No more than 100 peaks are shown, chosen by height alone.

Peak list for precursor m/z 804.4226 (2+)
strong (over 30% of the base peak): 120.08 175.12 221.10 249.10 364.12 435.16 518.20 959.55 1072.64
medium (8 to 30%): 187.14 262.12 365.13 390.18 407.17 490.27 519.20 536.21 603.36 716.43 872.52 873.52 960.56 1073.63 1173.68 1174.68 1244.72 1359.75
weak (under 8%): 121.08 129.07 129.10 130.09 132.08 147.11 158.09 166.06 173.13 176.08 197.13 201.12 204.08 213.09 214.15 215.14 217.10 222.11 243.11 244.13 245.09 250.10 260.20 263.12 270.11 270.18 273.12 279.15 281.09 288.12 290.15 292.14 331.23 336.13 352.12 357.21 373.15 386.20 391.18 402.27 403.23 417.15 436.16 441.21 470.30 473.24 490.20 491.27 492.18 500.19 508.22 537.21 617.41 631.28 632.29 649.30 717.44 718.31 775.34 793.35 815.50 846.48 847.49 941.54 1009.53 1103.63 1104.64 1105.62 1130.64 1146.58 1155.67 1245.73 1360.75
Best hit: [Gln->pyro-Glu]-QHDATLSGVLLSLDR - 0.99
Modifications: cyclisation to pyroglutamate on the N-terminus
Error: -0.5 ppm
Share of listed intensity explained: 77%
Backbone bonds with an ion: 11 of 14
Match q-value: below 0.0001
Source protein: Orotate phosphoribosyltransferase (pyrE, B4F0W4)
Residues: 142-156
Order not shown by the fragments: Q1-H2, L10-S12
Peak assignments: 158.09 is y1-NH3; 173.13 is internal-LS-CO; 175.12 is y1; 187.14 is internal-TL-CO; 197.13 is internal-TL-H2O; 201.12 is internal-LS; 215.14 is internal-TL; 221.10 is a2; 222.11 is a2 iso1; 249.10 is b2; 250.10 is b2 iso1; 270.11 is internal-DAT-H2O; 270.18 is internal-GVL; 273.12 is y2-NH3; 288.12 is internal-DAT; 290.15 is y2; 336.13 is a3; 357.21 is internal-LSGV; 364.12 is b3; 365.13 is b3 iso1; 386.20 is y3-NH3; 403.23 is y3; 407.17 is a4; 417.15 is b4-H2O; 435.16 is b4; 436.16 is b4 iso1; 473.24 is y4-NH3; 508.22 is a5; 518.20 is b5-H2O; 519.20 is b5-H2O iso1; 536.21 is b5; 537.21 is b5 iso1; 631.28 is b6-H2O; 632.29 is b6-H2O iso1; 649.30 is b6; 716.43 is y6; 717.44 is y6 iso1; 718.31 is b7-H2O; 775.34 is b8-H2O; 793.35 is b8; 815.50 is y7; 872.52 is y8; 873.52 is y8 iso1; 941.54 is y9-H2O; 959.55 is y9; 960.56 is y9 iso1; 1072.64 is y10; 1073.63 is y10 iso1; 1155.67 is y11-H2O; 1173.68 is y11; 1174.68 is y11 iso1; 1244.72 is y12; 1245.73 is y12 iso1; 1359.75 is y13; 1360.75 is y13 iso1
Probable second peptide in the scan: FNQIGSLTETLAAIK, charge 2, m/z 803.45; its peaks: 147.11 is y1; 260.20 is y2; 262.12 is b2; 331.23 is y3; 390.18 is b3; 402.27 is y4; 1103.63 is y11

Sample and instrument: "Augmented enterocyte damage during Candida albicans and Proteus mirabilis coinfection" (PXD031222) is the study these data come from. Organisms in this study: Candida albicans and Proteus mirabilis HI4320. Recorded for this sample: strain: HI4320; medium: KBM cell culture medium; treatment: none (unconditioned medium); time: 5 h. The protease used was trypsin. Note that the instrument was Q Exactive HF.